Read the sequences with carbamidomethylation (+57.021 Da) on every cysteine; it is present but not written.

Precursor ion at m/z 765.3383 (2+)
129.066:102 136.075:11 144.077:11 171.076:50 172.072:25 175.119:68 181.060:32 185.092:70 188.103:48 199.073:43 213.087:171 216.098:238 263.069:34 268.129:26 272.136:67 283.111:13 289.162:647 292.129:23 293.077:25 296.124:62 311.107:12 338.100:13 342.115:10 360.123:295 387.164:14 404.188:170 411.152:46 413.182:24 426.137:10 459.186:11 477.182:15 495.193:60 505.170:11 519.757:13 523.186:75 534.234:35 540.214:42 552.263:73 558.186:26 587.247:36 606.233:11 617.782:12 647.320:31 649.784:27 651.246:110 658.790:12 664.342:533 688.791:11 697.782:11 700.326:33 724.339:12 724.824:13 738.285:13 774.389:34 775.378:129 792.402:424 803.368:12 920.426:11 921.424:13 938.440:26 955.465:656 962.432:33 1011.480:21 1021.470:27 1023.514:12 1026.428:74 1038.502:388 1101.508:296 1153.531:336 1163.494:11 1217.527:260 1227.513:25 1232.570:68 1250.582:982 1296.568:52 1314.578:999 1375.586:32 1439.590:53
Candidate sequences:
#1 TNPDM[Oxidation]YQLFDNR | 99%
Chemical formula: C65H96N18O23S
Calculated mass: 1528.6616 Da
Share of listed intensity explained: 83%
Backbone bonds with an ion: 8 of 11
Species: Trichoplusia ni
Order not shown by the fragments: T1-N2, D4-M5, L8-F9
Fragment matches: {"175.119": "y1", "289.162": "y2", "404.188": "y3", "664.342": "y5", "792.402": "y6", "955.465": "y7", "1217.527": "y9", "1314.578": "y10", "216.098": "b2", "272.136": "y2-NH3", "387.164": "y3-NH3", "534.234": "y4-NH3", "647.320": "y5-NH3", "774.389": "y6-H2O", "775.378": "y6-NH3", "938.440": "y7-NH3", "1038.502": "y8-CH4SO", "1153.531": "y9-CH4SO", "1250.582": "y10-CH4SO", "1296.568": "y10-H2O", "199.073": "b2-NH3", "296.124": "b3-NH3", "411.152": "b4-NH3", "558.186": "b5-NH3", "188.103": "a2", "185.092": "int PD-CO", "213.087": "int PD", "263.069": "int DM[Oxidation]", "283.111": "int M[Oxidation]Y-CO", "292.129": "int YQ", "311.107": "int M[Oxidation]Y", "360.123": "int PDM[Oxidation]", "523.186": "int PDM[Oxidation]Y", "651.246": "int PDM[Oxidation]YQ", "136.075": "Y immonium"}

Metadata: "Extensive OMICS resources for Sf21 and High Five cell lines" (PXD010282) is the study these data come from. The study covers Spodoptera frugiperda and Trichoplusia ni. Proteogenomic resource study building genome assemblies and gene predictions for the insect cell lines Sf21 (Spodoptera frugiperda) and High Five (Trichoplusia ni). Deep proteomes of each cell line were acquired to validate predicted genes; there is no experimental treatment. Recorded for this sample: strain: High Five; material: cells; extract: tryptic peptides, high pH reversed-phase prefractionated; method: MaxQuant Andromeda peak list, HCD FTMS. Protein cleavage by trypsin. Processing: isotope clusters collapsed and converted to charge 1; other peaks left as measured.